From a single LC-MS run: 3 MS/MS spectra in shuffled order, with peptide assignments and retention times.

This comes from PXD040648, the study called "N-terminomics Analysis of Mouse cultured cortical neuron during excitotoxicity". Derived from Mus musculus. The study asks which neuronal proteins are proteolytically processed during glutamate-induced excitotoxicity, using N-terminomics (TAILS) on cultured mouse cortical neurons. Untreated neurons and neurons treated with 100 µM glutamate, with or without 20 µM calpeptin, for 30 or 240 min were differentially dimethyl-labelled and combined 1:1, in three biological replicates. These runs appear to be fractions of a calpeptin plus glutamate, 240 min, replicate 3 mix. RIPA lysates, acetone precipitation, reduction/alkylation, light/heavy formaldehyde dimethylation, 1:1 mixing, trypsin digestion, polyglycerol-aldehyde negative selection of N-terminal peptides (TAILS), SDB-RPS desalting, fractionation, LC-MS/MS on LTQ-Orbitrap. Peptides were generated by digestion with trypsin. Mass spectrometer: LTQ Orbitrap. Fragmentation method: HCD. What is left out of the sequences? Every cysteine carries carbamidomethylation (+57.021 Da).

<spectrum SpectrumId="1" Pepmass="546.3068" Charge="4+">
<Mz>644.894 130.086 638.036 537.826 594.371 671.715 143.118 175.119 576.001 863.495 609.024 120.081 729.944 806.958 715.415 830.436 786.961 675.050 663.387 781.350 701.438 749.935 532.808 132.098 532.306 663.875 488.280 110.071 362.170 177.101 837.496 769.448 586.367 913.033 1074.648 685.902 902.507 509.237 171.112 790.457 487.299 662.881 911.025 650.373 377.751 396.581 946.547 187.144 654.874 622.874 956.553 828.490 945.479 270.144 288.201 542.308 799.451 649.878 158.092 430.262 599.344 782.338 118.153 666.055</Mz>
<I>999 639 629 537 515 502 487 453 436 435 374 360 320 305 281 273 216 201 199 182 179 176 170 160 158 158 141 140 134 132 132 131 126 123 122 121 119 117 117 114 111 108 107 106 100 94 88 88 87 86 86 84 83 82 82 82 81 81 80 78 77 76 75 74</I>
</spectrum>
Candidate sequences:
  (+28.03)-EGFFTNGLTLGAK(+28.03)K(+28.03)CSVIR	probable
Identified fragments: y1 at 175.119; y2 at 288.201; y6 at 790.457; y9 at 1074.648; y9++ at 537.826; y10++ at 594.371; y10+++ at 396.581; y11++ at 644.894; y11+++ at 430.262; y12++ at 701.438; y13++ at 729.944; y14++ at 786.961; y15++ at 837.496; y16++ at 911.025; b3 at 362.170; b4 at 509.237; b7 at 781.350; y1-NH3 at 158.092; y15-H2O++ at 828.490; y16-NH3++ at 902.507; a1 at 130.086; int GL-CO at 143.118; int GL at 171.112; immonium F at 120.081
Recorded at 74.4 min

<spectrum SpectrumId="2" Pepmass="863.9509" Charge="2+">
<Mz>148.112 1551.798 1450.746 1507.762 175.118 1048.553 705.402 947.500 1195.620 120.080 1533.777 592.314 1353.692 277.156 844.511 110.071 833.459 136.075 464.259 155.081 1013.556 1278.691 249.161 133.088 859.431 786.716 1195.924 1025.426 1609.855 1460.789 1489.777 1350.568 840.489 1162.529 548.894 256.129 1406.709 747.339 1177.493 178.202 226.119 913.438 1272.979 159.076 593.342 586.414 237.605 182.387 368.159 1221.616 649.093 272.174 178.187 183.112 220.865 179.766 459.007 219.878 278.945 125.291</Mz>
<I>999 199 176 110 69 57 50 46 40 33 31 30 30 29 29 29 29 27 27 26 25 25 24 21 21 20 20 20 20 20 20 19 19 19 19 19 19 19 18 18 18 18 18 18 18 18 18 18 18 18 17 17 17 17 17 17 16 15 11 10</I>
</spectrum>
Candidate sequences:
  (+28.03)-FTPGTFTNQIQAAFR	probable
Identified fragments: y1 at 175.118; y4 at 464.259; y5 at 592.314; y6 at 705.402; y7 at 833.459; y8 at 947.500; y9 at 1048.553; y10 at 1195.620; y12 at 1353.692; y13 at 1450.746; y14 at 1551.798; b2 at 277.156; y14-H2O at 1533.777; a1 at 148.112; a2 at 249.161; int PG at 155.081; int GT at 159.076; int TPG at 256.129; immonium F at 120.080
Recorded at 103.8 min

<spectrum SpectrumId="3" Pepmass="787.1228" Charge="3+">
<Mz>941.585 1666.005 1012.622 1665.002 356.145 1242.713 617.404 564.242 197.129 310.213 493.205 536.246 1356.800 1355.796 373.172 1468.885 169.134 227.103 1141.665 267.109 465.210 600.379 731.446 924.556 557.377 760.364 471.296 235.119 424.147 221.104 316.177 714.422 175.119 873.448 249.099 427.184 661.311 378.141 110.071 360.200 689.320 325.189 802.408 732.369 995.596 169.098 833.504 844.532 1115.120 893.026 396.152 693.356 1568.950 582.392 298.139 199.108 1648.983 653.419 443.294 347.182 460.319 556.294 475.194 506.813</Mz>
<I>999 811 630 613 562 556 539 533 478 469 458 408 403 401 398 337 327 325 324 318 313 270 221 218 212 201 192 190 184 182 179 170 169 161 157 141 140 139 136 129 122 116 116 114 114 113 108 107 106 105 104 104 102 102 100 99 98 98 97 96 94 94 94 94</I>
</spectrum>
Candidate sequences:
  (+32.06)-VAPEEHPVLLTEAPLNPK(+32.06)ANR	probable
Identified fragments: y1 at 175.119; y3 at 360.200; y5 at 617.404; y6 at 731.446; y7 at 844.532; y8 at 941.585; y8++ at 471.296; y9 at 1012.622; y9++ at 506.813; y10 at 1141.665; y11 at 1242.713; y12 at 1355.796; y13 at 1468.885; y15 at 1665.002; y5-NH3 at 600.379; y6-NH3 at 714.422; y8-NH3 at 924.556; y9-NH3 at 995.596; y16-NH3++ at 893.026; int APE at 298.139; int PVL at 310.213; int PLN at 325.189; int PEE at 356.145; int EEH-H2O at 378.141; int EEH at 396.152; int APEE at 427.184; int NPK(+32.06)A at 443.294; int PEEH at 493.205; int PLNPK(+32.06) at 582.392; immonium H at 110.071; y12 13C at 1356.800; y15 13C at 1666.005
Recorded at 66.1 min